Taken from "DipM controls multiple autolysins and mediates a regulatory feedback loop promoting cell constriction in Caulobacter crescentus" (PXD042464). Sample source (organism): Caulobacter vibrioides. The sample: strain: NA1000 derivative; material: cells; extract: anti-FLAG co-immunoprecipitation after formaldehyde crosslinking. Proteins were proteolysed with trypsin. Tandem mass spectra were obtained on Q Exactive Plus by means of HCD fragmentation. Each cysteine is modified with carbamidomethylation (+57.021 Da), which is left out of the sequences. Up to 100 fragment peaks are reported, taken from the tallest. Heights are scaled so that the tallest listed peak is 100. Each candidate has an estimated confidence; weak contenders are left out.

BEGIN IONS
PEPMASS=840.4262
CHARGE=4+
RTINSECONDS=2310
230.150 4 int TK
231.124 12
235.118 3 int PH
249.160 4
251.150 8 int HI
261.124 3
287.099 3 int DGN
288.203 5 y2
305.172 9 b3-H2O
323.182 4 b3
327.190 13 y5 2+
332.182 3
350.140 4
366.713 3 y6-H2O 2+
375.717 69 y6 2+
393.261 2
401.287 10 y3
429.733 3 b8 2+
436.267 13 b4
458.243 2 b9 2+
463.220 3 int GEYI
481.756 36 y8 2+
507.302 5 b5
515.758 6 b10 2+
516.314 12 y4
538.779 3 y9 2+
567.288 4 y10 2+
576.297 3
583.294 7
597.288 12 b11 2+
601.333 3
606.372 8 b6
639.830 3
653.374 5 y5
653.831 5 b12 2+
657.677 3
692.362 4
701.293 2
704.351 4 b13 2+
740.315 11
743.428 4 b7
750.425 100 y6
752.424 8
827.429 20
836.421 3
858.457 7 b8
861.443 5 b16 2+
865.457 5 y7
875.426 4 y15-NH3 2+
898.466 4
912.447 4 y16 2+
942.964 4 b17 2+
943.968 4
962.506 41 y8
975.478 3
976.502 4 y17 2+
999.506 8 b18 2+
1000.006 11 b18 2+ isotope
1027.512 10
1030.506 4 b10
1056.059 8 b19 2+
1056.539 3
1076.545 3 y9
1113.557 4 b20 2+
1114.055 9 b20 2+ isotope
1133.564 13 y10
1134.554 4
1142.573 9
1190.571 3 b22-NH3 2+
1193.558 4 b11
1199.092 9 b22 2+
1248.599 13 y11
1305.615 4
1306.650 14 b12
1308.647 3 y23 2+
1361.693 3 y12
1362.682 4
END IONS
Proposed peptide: GKHIAVHDGDYITKGEYIIDGNPDPHDILR - 0.99
Calculated mass: 3357.6742 Da | Intensity explained: 79% | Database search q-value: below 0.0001 | Protein: DNA-directed RNA polymerase subunit beta' (rpoC, Q9AAU1) | Residues: 1189-1218 | Neutral mass: 3357.676 Da | Order not shown by the fragments: G1-H3, G15-E16, L29-R30